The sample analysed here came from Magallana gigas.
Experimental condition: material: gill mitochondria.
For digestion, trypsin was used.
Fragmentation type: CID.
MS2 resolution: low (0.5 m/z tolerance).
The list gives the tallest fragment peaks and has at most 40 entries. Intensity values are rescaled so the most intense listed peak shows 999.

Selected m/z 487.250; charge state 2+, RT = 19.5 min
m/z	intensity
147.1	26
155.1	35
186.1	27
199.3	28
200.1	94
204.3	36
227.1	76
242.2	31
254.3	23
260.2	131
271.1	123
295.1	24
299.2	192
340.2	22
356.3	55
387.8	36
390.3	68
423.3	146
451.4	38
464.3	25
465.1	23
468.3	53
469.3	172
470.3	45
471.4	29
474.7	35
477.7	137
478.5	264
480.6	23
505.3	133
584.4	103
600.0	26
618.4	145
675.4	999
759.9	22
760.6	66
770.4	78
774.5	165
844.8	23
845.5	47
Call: GAAVGLDGEGK
Reliability: 0.99
Chemical formula: C40H68N12O16; Matched intensity: 78%; Cleavages seen: 8 of 10; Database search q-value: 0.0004; Observed mass: 972.485 Da; Order not shown by the fragments: G1-A2, G8-E9
What each peak is: 675.4 y7 | 478.5 precursor-H2O^2 | 299.2 b4 | 469.3 b6 | 774.5 y8 | 423.3 y9^2 | 618.4 y6 | 505.3 y5 | 271.1 a4 | 584.4 b7 | 200.1 b3 | 770.4 b9 | 390.3 y4 | 356.3 b5 | 845.5 y9 | 470.3 b6 13C | 451.4 b6-H2O | 204.3 y2 | 387.8 y8^2 | 186.1 y2-H2O | 147.1 y1